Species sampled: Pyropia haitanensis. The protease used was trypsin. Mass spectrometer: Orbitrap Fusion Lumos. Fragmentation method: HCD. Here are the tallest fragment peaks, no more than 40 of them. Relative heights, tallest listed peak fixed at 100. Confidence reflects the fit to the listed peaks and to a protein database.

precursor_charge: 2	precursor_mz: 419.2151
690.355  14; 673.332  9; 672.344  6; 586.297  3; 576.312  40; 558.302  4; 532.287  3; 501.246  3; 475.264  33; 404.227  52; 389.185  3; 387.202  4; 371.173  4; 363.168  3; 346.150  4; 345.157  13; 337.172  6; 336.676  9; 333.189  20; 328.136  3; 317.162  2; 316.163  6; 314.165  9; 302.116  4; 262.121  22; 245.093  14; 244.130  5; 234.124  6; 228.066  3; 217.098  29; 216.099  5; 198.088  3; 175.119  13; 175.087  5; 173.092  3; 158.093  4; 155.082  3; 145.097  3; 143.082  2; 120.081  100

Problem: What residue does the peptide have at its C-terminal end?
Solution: Residue: arginine (R).

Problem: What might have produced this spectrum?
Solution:
1. FNTAAASR: confident, 99%

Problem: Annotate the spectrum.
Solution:
- 120.081: imm. F
- 143.082: int. AA
- 145.097: int. TA-CO
- 155.082: int. TA-H2O
- 158.093: y(1)-NH3
- 173.092: int. TA
- 175.119: y(1)
- 198.088: int. NT-H2O
- 216.099: int. NT
- 234.124: a(2)
- 244.130: int. TAA
- 245.093: b(2)-NH3
- 262.121: b(2)
- 316.163: y(3)-NH3
- 333.189: y(3)
- 336.676: y(7)-H2O++
- 345.157: b(3)-H2O
- 363.168: b(3)
- 387.202: y(4)-NH3
- 404.227: y(4)
- 475.264: y(5)
- 558.302: y(6)-H2O
- 576.312: y(6)
- 672.344: y(7)-H2O
- 673.332: y(7)-NH3
- 690.355: y(7)

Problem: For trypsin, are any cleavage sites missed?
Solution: No site was missed.

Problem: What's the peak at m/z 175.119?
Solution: The ion y(1) gives the peak at m/z 175.119; it corresponds to the last residue (R), charge 1+.

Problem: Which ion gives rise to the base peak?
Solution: m/z 120.081 is labelled imm. F, which refers to the immonium ion of phenylalanine.